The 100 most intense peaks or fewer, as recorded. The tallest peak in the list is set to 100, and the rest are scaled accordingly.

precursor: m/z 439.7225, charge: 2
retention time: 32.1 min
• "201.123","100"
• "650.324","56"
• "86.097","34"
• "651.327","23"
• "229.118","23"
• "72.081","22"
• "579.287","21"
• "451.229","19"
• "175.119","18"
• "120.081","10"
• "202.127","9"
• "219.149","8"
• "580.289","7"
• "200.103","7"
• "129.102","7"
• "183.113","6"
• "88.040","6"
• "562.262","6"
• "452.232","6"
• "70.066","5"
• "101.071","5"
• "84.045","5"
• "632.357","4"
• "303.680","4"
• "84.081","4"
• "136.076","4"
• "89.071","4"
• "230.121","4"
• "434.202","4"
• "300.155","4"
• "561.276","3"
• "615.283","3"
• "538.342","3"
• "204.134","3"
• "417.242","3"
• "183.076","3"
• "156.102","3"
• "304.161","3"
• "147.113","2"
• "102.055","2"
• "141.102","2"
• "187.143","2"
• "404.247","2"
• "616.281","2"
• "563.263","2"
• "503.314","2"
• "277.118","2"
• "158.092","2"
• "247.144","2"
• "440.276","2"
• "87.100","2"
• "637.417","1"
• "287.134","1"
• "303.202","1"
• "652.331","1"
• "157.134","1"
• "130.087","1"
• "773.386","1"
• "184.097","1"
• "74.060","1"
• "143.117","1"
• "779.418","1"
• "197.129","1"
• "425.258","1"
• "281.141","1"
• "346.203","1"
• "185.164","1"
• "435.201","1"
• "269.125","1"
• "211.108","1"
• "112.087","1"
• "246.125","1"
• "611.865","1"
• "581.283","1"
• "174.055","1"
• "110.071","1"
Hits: {"DLAQFER": "very high"}
PTMs: none | Theoretical neutral mass: 877.4294 Da | Precursor mass error: +1.2 ppm | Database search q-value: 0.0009
Explained peaks: 201.123 = a2 | 650.324 = y5 | 86.097 = Imm-L/I | 651.327 = y5 isotope | 229.118 = b2 | 579.287 = y4 | 451.229 = y3 | 175.119 = y1 | 120.081 = Imm-F | 202.127 = a2 isotope | 580.289 = y4 isotope | 200.103 = internal AQ | 88.040 = a1 | 562.262 = y4-NH3 | 452.232 = y3 isotope | 101.071 = Imm-Q | 84.045 = Imm-E-H2O | 230.121 = b2 isotope | 434.202 = y3-NH3 | 300.155 = b3 | 561.276 = y4-H2O | 304.161 = y2 | 102.055 = Imm-E | 563.263 = y4-NH3 isotope | 277.118 = internal FE | 158.092 = y1-NH3 | 87.100 = Imm-L/I isotope | 287.134 = y2-NH3 | 652.331 = y5 2nd isotope | 281.141 = y4-H2O^2+ | 211.108 = b2-H2O | 112.087 = Imm-R-NH3

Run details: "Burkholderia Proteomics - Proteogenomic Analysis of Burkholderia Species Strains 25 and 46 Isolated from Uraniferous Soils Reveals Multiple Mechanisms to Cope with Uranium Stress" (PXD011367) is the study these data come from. Sample organism: Burkholderia sp. H5.7(2011). The sample: strain: SRS-46; genome: SAMN08567954; material: cells; treatment: uranyl nitrate; dose: 1000 µM uranium; time: 1 day; medium: 4 M medium with 0.04% yeast extract. The protease used was trypsin. The mass spectrometer was Q Exactive.